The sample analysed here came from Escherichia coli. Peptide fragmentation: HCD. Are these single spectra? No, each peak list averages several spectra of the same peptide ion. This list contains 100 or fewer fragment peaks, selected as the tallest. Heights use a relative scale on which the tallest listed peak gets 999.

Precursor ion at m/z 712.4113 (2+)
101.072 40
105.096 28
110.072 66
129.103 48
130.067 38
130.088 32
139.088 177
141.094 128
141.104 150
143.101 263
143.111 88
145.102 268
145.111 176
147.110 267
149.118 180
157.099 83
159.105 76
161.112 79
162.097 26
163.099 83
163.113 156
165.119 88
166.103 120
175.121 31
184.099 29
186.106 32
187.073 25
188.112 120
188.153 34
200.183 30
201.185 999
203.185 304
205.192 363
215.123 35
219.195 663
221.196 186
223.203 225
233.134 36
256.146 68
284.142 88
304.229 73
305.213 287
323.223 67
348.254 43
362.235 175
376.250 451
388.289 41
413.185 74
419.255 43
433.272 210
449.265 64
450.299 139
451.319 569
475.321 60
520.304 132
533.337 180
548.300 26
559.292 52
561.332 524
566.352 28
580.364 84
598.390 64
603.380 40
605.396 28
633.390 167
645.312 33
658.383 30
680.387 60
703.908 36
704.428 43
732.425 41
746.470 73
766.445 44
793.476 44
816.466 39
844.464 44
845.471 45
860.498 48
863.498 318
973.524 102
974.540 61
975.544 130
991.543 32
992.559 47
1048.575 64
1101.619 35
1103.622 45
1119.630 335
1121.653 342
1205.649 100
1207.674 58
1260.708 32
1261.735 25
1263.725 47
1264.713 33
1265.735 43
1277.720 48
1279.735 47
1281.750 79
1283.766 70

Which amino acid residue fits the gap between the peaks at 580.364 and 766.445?
Subtraction gives 186.081, which matches the residue mass of tryptophan (W) (186.079).

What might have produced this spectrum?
{"(itraq8)-AGQPWEK(itraq8)": "confident"}

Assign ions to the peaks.
451.32 y(1), 580.36 y(2), 766.45 y(3), 863.50 y(4), 991.54 y(5), 1048.58 y(6), 376.25 b(1), 433.27 b(2), 561.33 b(3), 658.38 b(4), 844.46 b(5), 974.54 y(5)-NH3, 348.25 a(1), 533.34 a(3), 816.47 a(5), 703.91 p-NH3²⁺, 413.19 int PWE, 101.07 immonium Q, 305.21 tag ion, 845.47 b(5) 13C

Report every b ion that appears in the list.
b1, b2, b3, b4 and b5.

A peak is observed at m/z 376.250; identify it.
The ion b(1) accounts for m/z 376.250: the first residue (A), charge 1+.